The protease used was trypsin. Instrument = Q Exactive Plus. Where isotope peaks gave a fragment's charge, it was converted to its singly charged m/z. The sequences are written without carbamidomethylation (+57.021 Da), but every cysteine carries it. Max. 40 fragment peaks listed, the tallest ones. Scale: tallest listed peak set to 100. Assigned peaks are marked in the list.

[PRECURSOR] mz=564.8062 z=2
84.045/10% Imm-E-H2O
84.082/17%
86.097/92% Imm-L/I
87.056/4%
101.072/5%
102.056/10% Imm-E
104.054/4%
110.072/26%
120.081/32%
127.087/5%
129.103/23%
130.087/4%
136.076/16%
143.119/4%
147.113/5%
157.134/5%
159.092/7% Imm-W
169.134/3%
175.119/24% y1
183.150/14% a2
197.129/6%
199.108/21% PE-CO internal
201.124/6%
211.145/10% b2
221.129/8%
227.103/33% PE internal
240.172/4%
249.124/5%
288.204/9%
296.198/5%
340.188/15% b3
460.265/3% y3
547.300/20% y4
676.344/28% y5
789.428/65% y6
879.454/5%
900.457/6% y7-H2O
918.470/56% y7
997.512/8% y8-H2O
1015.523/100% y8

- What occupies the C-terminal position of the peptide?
  Arginine, symbol R.

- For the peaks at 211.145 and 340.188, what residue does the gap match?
  The gap comes to 129.043. The residue that fits is glutamate (E), residue mass 129.043.

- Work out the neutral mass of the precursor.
  Computed: 1127.598 Da. Method: (m/z − 1.00728) × 2.

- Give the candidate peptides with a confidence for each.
  LPELESWVR (0.99)

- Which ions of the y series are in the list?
  y1, y3, y4, y5, y6, y7 and y8.

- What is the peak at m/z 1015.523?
  m/z 1015.523 corresponds to y8, i.e. the last 8 residues (PELESWVR), charge 1+.

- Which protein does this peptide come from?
  Patatin family protein (TUM16652_49130, A0ABD0C0Y1), residues 55 to 63 (shared; other genes: 1).